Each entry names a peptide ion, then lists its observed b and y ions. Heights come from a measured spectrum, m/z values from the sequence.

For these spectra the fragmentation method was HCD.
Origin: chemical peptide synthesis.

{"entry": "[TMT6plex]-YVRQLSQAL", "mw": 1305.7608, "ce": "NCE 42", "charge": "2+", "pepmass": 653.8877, "mzs": [132.102, 203.139, 331.198, 388.734, 393.234, 418.230, 445.276, 488.793, 492.302, 531.314, 552.822, 588.340, 648.403, 776.462, 815.473, 889.546, 914.542, 976.578, 1104.636], "intensities": [75, 38, 6, 42, 91, 2, 20, 52, 78, 2, 100, 28, 47, 8, 12, 6, 20, 17, 11], "assignment": ["y1", "y2", "y3", "b4²⁺", "b1", "y4", "b5²⁺", "b6²⁺", "b2", "y5", "b7²⁺", "b8²⁺", "b3", "b4", "y7", "b5", "y8", "b6", "b7"]}

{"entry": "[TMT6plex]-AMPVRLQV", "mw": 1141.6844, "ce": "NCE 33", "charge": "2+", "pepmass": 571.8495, "mzs": [301.207, 392.739, 432.248, 513.310, 628.369, 711.451, 842.492], "intensities": [67, 67, 100, 67, 33, 67, 33], "assignment": ["b1", "b5²⁺", "b2", "b7²⁺", "b4", "y6", "y7"]}

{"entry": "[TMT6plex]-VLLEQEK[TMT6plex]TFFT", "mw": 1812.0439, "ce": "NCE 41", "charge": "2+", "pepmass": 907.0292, "mzs": [329.239, 442.323, 555.407, 649.908, 684.449, 700.432, 773.966, 812.508, 847.500, 872.508, 941.551, 1001.551, 1129.609, 1258.652, 1371.736, 1484.820], "intensities": [100, 88, 54, 17, 57, 17, 9, 33, 4, 20, 35, 14, 10, 11, 8, 10], "assignment": ["b1", "b2", "b3", "b7²⁺", "b4", "b8²⁺", "b9²⁺", "b5", "b10²⁺", "y5", "b6", "y6", "y7", "y8", "y9", "y10"]}

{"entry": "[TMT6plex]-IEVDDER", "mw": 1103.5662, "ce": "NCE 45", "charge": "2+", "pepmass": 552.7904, "mzs": [175.119, 304.162, 343.254, 419.188, 472.297, 571.365, 633.284, 686.392, 762.326, 801.419, 930.462], "intensities": [39, 100, 12, 14, 26, 7, 6, 22, 5, 36, 3], "assignment": ["y1", "y2", "b1", "y3", "b2", "b3", "y5", "b4", "y6", "b5", "b6"]}

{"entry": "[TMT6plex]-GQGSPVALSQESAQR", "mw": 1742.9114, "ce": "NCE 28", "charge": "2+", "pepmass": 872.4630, "mzs": [175.119, 287.192, 374.215, 415.250, 461.247, 472.272, 559.304, 590.289, 718.348, 755.425, 805.380, 826.462, 918.464, 939.546, 989.501, 1026.578, 1154.637, 1185.622, 1272.654, 1283.679, 1329.676, 1441.748, 1457.734, 1569.807], "intensities": [64, 33, 10, 41, 63, 27, 100, 8, 11, 55, 42, 50, 28, 54, 36, 12, 11, 62, 13, 28, 19, 7, 6, 11], "assignment": ["y1", "b1", "y3", "b2", "y4", "b3", "b4", "y5", "y6", "b6", "y7", "b7", "y8", "b8", "y9", "b9", "b10", "y11", "y12", "b11", "y13", "b13", "y14", "b14"]}

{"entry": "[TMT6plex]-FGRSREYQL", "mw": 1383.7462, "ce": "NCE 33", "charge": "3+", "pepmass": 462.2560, "mzs": [132.102, 260.160, 295.684, 339.200, 377.239, 417.251, 423.224, 434.260, 481.772, 504.765, 563.304, 627.333, 795.400], "intensities": [50, 5, 29, 3, 8, 29, 3, 8, 21, 5, 100, 13, 11], "assignment": ["y1", "y2", "b3²⁺", "b4²⁺", "b1", "b5²⁺", "y3", "b2", "b6²⁺", "y8²⁺", "b7²⁺", "b8²⁺", "y6"]}

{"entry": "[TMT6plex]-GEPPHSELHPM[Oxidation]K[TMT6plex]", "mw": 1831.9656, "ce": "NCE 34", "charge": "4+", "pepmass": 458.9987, "mzs": [262.159, 287.192, 310.686, 374.203, 376.276, 379.215, 405.210, 408.552, 416.234, 417.719, 435.757, 440.903, 482.240, 486.573, 500.278, 513.287, 523.311, 538.782, 543.794, 607.312, 610.340, 612.324, 620.364, 660.850, 747.399, 757.423, 834.431, 963.473, 1076.557], "intensities": [1, 4, 100, 21, 33, 6, 4, 4, 98, 16, 4, 4, 71, 1, 3, 43, 19, 42, 26, 16, 3, 15, 23, 6, 3, 1, 1, 5, 9], "assignment": ["y2²⁺", "b1", "y3²⁺", "b5²⁺", "y1", "y4²⁺", "b9³⁺", "y8³⁺", "b2", "b6²⁺", "y5²⁺", "y9³⁺", "b7²⁺", "b11³⁺", "y6²⁺", "b3", "y2", "b8²⁺", "y7²⁺", "b9²⁺", "b4", "y8²⁺", "y3", "y9²⁺", "b5", "y4", "b6", "b7", "b8"]}

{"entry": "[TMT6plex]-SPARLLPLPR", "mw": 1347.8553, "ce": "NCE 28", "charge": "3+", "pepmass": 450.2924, "mzs": [175.119, 241.658, 272.172, 298.200, 317.202, 321.200, 377.742, 385.256, 432.793, 434.284, 482.309, 482.811, 485.292, 516.837, 539.353, 587.879, 595.393, 708.477], "intensities": [34, 26, 12, 4, 13, 86, 15, 3, 3, 40, 97, 14, 10, 15, 100, 16, 12, 16], "assignment": ["y1", "y4²⁺", "y2", "y5²⁺", "b1", "b4²⁺", "b5²⁺", "y3", "y7²⁺", "b6²⁺", "y4", "b7²⁺", "b3", "y9²⁺", "b8²⁺", "b9²⁺", "y5", "y6"]}